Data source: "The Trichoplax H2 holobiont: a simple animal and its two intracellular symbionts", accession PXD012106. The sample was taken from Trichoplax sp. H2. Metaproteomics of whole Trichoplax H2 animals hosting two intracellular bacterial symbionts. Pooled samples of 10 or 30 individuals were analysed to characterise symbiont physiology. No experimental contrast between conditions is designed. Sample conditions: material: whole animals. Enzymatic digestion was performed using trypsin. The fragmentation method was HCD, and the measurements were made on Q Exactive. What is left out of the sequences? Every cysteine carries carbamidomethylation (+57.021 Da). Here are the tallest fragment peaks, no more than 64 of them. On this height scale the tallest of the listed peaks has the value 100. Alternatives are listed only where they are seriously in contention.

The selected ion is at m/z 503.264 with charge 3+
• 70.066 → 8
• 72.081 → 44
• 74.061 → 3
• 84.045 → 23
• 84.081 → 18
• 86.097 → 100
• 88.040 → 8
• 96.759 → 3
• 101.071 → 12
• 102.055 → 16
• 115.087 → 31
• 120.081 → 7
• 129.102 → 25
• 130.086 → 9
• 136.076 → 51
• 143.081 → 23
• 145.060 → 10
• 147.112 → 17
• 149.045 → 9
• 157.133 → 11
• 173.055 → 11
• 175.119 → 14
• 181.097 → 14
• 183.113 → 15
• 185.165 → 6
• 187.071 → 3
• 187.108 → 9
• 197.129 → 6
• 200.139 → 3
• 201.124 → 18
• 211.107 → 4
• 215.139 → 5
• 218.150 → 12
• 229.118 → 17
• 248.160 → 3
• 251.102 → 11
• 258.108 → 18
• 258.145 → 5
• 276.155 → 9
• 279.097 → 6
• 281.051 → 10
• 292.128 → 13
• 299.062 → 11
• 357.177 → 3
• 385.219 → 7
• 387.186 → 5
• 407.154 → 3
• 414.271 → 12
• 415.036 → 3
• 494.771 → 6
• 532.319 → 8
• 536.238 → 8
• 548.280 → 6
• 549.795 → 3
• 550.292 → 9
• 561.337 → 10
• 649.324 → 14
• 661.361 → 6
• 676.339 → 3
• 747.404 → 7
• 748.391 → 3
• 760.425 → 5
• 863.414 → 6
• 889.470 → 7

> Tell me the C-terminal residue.
The residue is arginine (R).

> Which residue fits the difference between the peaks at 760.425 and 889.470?
The distance between the peaks is 129.045, which fits the residue mass of glutamate (E), 129.043.

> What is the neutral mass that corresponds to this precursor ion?
1506.770 Da, the result of (m/z minus 1.00728) times 3.

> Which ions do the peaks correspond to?
175.119 [y1] | 532.319 [y4] | 661.361 [y5] | 760.425 [y6] | 889.470 [y7] | 494.771 [y8++] | 229.118 [b2] | 549.795 [y9-H2O++] | 550.292 [y9-NH3++] | 211.107 [b2-H2O] | 201.124 [a2] | 407.154 [internal-DYQ] | 72.081 [imm. V] | 74.061 [imm. T] | 84.045 [imm. E-H2O] | 84.081 [imm. K-NH3] | 86.097 [imm. L/I] | 88.040 [imm. D] | 101.071 [imm. Q] | 102.055 [imm. E] | 136.076 [imm. Y]

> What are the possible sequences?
{"LDYQVEVEQTKR": "confident"}
Probably mixed in: AADVLMEEK [z=2] - 143.081 [b2] | 147.112 [y1] | 258.108 [b3] | 276.155 [y2] | 357.177 [b4] | 536.238 [y4] | 649.324 [y5] | 748.391 [y6] | 863.414 [y7]